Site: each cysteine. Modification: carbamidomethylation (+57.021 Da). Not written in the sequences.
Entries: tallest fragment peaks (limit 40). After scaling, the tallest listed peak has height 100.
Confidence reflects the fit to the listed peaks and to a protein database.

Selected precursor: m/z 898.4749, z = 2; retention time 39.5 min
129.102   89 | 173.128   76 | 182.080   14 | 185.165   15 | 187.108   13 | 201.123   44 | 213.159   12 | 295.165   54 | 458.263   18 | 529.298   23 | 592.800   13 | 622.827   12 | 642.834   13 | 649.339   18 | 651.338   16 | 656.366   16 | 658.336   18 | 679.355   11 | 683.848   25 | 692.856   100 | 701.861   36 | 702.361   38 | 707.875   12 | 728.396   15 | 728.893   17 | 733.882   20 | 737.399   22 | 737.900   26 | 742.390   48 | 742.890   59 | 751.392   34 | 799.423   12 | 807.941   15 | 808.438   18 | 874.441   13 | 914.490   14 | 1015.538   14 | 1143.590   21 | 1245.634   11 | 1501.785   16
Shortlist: {"TVKEAKEQTGATASVIY": "high, 99%"}
Modifications: none; Error: -0.6 ppm; Share of listed intensity explained: 70%; Bonds covered: 11 of 16; Protein: Succinate--CoA ligase [ADP/GDP-forming] subunit alpha, mitochondrial (SUCLG1, P53597)
Explained peaks: 173.128 -> a2+ | 182.080 -> y1+ | 185.165 -> int VI-CO | 187.108 -> int SV | 201.123 -> b2+ | 213.159 -> int VI | 295.165 -> y2+ | 458.263 -> b4+ | 529.298 -> b5+ | 622.827 -> b12++ | 649.339 -> b13-H2O++ | 658.336 -> b13++ | 692.856 -> b14-H2O++ | 701.861 -> b14++ | 702.361 -> b14++ iso1 | 742.390 -> b15-H2O++ | 742.890 -> b15-NH3++ | 751.392 -> b15++ | 799.423 -> b16-NH3++ | 807.941 -> b16++ | 808.438 -> b16++ iso1 | 914.490 -> b8+ | 1015.538 -> b9+ | 1143.590 -> b11+ | 1501.785 -> b15+

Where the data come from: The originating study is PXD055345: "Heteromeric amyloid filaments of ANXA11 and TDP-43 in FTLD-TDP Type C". The sample originates from Homo sapiens. The sample: material: prefrontal cortex, sarkosyl-insoluble filament extract; clinical group: FTLD-TDP type C; extract: sarkosyl-insoluble, chymotrypsin digest; fraction: 3. The proteins were cleaved with chymotrypsin. Peptides were fragmented with HCD and the spectra were recorded on Q Exactive Plus.